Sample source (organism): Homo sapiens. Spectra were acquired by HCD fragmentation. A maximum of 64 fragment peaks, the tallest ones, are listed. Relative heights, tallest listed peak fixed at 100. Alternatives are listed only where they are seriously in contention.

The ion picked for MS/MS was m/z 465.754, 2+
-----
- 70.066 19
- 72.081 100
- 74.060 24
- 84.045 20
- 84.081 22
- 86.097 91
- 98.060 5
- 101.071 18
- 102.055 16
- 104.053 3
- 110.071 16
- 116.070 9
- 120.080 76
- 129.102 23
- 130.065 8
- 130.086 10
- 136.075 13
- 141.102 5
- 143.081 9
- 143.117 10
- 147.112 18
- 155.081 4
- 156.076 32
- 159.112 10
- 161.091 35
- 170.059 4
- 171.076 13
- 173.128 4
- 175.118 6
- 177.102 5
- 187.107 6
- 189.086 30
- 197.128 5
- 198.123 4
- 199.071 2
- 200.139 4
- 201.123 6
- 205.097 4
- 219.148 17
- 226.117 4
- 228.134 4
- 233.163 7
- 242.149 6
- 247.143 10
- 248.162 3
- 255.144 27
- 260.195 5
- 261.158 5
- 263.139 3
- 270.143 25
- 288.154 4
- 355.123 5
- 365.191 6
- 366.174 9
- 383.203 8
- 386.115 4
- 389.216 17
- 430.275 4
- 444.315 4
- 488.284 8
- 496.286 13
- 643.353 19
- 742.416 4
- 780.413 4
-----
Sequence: TSVFIQVH 0.99
PTMs: none; Elemental formula: C43H67N11O12; Monoisotopic mass: 929.4971 Da; Share of listed intensity explained: 73%; Bond coverage: 6 of 7; Protein: Alpha-globin transcription factor CP2 (TFCP2, Q12800); Location: 183-190; Taxon: Homo sapiens; Precursor neutral mass: 929.493 Da; Stretches of unproven order: T1-S2
Annotated peaks: 72.081 imm(V) | 74.060 a1 | 84.045 imm(Q-NH3) | 86.097 imm(L/I) | 101.071 imm(Q) | 110.071 imm(H) | 120.080 imm(F) | 156.076 y1 | 159.112 int(SV-CO) | 161.091 a2 | 171.076 b2-H2O | 187.107 int(SV) | 189.086 b2 | 200.139 int(QV-CO) | 219.148 int(VF-CO) | 228.134 int(QV) | 233.163 int(FI-CO) | 242.149 int(IQ) | 247.143 int(VF) | 255.144 y2 | 261.158 int(FI) | 270.143 b3-H2O | 288.154 b3 | 365.191 y3-H2O | 366.174 y3-NH3 | 383.203 y3 | 389.216 int(FIQ) | 488.284 int(VFIQ) | 496.286 y4 | 643.353 y5 | 742.416 y6